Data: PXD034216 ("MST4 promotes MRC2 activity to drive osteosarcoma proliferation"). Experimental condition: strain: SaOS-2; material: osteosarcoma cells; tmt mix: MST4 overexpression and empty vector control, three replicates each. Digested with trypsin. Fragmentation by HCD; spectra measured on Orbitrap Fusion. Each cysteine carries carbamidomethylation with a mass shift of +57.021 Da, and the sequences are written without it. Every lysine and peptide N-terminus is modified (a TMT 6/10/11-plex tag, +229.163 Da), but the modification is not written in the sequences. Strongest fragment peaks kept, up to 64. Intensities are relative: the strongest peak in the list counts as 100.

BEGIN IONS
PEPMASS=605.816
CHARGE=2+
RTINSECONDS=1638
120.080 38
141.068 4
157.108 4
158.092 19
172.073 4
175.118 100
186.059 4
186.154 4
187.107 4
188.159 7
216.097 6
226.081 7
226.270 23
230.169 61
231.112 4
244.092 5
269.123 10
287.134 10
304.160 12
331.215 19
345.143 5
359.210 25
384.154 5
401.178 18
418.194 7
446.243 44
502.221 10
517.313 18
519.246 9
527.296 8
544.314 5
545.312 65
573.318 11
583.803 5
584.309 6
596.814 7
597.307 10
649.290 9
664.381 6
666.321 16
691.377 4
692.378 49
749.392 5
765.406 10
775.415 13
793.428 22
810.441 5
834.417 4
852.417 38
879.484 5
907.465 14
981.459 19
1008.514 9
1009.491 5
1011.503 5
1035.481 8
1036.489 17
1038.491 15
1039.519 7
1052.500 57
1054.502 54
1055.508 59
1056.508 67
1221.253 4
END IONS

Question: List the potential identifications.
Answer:
#1 ESVFTNER	99%

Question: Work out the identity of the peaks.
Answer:
  120.080 Imm-F
  157.108 y1-H2O
  158.092 y1-NH3
  175.118 y1
  187.107 internal SV
  216.097 internal TN
  226.081 internal NE-H2O
  230.169 cleaved tag
  244.092 internal NE
  287.134 y2-NH3
  304.160 y2
  331.215 a1
  359.210 b1
  401.178 y3-NH3
  418.194 y7-NH3 2+
  446.243 b2
  502.221 y4-NH3
  517.313 a3
  519.246 y4
  527.296 b3-H2O
  545.312 b3
  596.814 parent-H2O 2+
  597.307 parent-NH3 2+
  649.290 y5-NH3
  664.381 a4
  666.321 y5
  692.378 b4
  775.415 b5-H2O
  793.428 b5
  834.417 y7-H2O
  852.417 y7
  907.465 b6

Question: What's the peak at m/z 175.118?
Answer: The m/z 175.118 peak is y1, meaning the last residue (R), charge 1+.